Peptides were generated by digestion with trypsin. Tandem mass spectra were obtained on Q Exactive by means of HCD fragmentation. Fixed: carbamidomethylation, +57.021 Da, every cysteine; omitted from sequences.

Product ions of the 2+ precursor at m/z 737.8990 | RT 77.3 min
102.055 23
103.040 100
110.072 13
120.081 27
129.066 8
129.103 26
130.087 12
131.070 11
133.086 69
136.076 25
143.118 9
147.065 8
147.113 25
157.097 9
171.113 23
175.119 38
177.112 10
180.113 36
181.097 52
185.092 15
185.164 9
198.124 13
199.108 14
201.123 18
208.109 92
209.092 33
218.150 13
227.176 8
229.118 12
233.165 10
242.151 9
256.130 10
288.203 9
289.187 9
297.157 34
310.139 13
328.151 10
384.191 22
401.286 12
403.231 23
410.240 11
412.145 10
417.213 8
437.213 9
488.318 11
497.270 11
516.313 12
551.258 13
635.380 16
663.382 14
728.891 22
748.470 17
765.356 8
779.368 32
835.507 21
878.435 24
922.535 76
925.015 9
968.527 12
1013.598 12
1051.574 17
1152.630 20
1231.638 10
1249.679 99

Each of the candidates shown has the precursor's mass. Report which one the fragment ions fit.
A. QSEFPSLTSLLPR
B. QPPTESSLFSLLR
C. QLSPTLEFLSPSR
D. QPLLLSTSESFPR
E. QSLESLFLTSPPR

Answer: B

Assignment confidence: 99%
Assigned peaks: 102.055 immonium E; 120.081 immonium F; 175.119 y1; 198.124 a2; 208.109 b2-H2O; 209.092 b2-NH3; 288.203 y2; 310.139 internal PTE-H2O; 328.151 internal PTE; 401.286 y3; 488.318 y4; 635.380 y5; 728.891 precursor-H2O++; 748.470 y6; 835.507 y7; 922.535 y8; 1051.574 y9; 1152.630 y10; 1249.679 y11